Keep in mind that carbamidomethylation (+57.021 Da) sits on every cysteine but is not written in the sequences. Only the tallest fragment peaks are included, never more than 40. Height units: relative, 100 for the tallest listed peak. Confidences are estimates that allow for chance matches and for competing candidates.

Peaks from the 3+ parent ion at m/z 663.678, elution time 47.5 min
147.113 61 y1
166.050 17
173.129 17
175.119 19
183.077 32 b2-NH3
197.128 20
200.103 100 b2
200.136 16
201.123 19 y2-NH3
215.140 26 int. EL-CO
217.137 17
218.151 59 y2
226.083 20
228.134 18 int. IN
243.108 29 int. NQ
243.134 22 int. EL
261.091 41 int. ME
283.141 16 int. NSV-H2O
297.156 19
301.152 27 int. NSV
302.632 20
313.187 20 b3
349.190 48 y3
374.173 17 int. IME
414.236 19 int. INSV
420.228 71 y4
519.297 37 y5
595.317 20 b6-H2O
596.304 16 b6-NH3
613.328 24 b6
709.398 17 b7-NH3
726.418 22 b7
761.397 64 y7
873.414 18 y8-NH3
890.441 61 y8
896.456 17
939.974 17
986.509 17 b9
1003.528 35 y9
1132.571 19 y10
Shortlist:
#1 AQINSVIMELENQVAMAK (prob. 99%)
Modifications: none | Calculated mass: 1988.0071 Da | Organism: Echinococcus multilocularis | Observed mass: 1988.012 Da | Stretches of unproven order: A1-Q2, N4-V6, N12-Q13

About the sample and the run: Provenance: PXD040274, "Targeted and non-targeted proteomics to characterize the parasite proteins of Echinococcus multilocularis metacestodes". The sample material stems from Echinococcus multilocularis. Experimental condition: material: metacestode vesicle tissue; method: nanoLC C18, Q Exactive, data-dependent label-free. The digest was prepared with trypsin. Fragmented by HCD.